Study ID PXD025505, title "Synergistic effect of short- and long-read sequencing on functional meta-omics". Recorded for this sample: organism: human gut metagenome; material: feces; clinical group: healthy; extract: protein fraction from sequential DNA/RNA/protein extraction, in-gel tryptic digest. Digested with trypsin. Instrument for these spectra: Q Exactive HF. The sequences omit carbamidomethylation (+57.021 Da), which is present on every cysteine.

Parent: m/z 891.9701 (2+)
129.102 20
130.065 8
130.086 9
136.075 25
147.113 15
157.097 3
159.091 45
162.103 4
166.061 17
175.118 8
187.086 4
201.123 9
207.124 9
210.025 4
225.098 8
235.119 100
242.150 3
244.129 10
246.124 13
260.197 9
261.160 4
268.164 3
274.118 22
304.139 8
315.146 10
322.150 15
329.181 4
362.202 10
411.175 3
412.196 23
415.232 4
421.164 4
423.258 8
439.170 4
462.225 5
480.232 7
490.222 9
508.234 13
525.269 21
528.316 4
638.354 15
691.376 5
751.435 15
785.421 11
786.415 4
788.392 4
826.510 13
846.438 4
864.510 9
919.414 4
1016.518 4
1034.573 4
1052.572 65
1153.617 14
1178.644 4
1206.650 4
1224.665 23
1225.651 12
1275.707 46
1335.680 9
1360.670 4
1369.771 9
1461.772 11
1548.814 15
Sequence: PHSWPWQISLQYLK
Confidence in the match: confident, 99%
Runners-up: -
Modifications: none | Precursor mass error: +0.2 ppm | Stretches of unproven order: P1-H2, W6-Q7, S9-Q11
Assignments:
m/z 147.113: y1
m/z 260.197: y2
m/z 423.258: y3
m/z 751.435: y6
m/z 864.510: y7
m/z 1178.644: y9
m/z 1275.707: y10
m/z 638.354: y10(2+)
m/z 1461.772: y11
m/z 1548.814: y12
m/z 235.119: b2
m/z 322.150: b3
m/z 508.234: b4
m/z 919.414: b7
m/z 1360.670: b11
m/z 129.102: y1-H2O
m/z 130.086: y1-NH3
m/z 304.139: b3-H2O
m/z 490.222: b4-H2O
m/z 207.124: a2
m/z 480.232: a4
m/z 201.123: internal IS
m/z 225.098: internal HS
m/z 242.150: internal QI
m/z 246.124: internal SW-CO
m/z 274.118: internal SW
m/z 315.146: internal WQ
m/z 329.181: internal QIS
m/z 411.175: internal HSW
m/z 412.196: internal PWQ
m/z 136.075: immonium Y
m/z 159.091: immonium W